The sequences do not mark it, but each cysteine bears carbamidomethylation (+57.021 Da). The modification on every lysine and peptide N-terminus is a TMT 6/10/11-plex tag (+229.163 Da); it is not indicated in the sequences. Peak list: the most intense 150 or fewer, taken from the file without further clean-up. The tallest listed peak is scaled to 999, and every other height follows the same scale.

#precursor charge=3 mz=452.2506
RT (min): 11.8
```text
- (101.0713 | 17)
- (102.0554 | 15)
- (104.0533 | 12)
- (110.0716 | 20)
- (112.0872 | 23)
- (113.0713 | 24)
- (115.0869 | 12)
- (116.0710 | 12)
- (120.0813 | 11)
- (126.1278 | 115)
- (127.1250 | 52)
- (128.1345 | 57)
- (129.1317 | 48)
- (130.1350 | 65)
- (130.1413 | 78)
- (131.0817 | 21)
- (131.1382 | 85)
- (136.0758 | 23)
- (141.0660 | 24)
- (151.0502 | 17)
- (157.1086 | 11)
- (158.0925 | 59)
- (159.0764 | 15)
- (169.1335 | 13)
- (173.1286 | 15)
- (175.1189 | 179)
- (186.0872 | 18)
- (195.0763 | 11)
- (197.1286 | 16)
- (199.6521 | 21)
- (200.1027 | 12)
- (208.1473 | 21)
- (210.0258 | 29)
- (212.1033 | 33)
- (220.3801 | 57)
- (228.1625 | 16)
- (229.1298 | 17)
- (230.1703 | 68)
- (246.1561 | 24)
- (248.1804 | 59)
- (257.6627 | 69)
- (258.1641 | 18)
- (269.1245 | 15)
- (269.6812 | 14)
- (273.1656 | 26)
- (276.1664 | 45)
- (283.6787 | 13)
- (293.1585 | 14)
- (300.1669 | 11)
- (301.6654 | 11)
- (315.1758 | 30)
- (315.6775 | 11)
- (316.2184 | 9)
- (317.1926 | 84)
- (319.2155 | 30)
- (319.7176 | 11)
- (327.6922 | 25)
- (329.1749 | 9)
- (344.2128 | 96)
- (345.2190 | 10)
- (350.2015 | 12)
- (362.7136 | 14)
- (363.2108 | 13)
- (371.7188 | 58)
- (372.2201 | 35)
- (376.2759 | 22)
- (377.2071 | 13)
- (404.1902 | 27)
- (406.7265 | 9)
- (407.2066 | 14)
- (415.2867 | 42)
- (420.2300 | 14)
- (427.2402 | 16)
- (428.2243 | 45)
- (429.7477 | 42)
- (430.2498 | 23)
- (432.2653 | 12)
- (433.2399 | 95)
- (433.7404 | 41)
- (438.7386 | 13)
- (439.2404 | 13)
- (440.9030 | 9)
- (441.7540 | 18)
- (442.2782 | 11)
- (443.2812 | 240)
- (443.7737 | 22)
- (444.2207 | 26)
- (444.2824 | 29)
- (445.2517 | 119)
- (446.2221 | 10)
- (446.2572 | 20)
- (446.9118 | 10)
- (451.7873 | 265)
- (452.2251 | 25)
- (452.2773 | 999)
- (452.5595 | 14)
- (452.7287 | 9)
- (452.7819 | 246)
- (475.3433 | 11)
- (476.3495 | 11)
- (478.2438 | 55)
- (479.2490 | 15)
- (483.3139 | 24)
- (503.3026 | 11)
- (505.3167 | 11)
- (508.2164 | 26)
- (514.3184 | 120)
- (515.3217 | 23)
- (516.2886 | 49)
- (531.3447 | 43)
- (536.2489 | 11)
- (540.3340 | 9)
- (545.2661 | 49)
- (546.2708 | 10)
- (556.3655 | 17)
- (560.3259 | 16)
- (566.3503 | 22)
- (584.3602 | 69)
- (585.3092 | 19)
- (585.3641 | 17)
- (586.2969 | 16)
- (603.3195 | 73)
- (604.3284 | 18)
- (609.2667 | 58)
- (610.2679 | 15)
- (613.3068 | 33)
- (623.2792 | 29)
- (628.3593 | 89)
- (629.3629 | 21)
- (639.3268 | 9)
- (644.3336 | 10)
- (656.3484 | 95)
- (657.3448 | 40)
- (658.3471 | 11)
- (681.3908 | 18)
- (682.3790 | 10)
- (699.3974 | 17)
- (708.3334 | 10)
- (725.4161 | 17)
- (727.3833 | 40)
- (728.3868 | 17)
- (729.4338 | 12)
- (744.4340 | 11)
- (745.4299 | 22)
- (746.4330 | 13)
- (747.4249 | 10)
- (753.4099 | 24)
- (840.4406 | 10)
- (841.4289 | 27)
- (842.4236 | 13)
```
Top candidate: NVANAAS(-h2o)AQAAR (0.70) / other (0.30)
Ions assigned:
ion	m/z
imm Q	101.0713
imm R-NH3	112.0872
int. AS(-h2o)-CO	113.0713
tag reporter	126.1278
tag reporter	127.1250
tag reporter	128.1345
tag reporter	129.1317
tag reporter	130.1350
tag reporter	130.1413
tag reporter	131.1382
int. AS(-h2o)	141.0660
y1-H2O	157.1086
y1-NH3	158.0925
y1	175.1189
int. AN	186.0872
int. AQ	200.1027
int. AAS(-h2o)	212.1033
y2-NH3	229.1298
whole tag	230.1703
y2	246.1561
int. S(-h2o)AQ	269.1245
y6(2+)	293.1585
y3-NH3	300.1669
a1	316.2184
y3	317.1926
b1	344.2128
b1 isotope	345.2190
a2	415.2867
y4-H2O	427.2402
y4-NH3	428.2243
b2	443.2812
b2 isotope	444.2824
y4	445.2517
y4 isotope	446.2572
b3	514.3184
b3 isotope	515.3217
y5	516.2886
y6	585.3092
b4	628.3593
b4 isotope	629.3629
y7-NH3	639.3268
y7	656.3484
b5-H2O	681.3908
b5	699.3974
y8	727.3833
y8 isotope	728.3868
b6-NH3	753.4099
y9	841.4289

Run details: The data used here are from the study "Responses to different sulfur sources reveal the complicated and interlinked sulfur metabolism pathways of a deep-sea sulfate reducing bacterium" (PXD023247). Species: Oceanidesulfovibrio marinus. The sample: run type: fraction series; strain: CS1; material: cells. The digest was prepared with trypsin. MS2 spectra: HCD, acquired on Q Exactive Plus.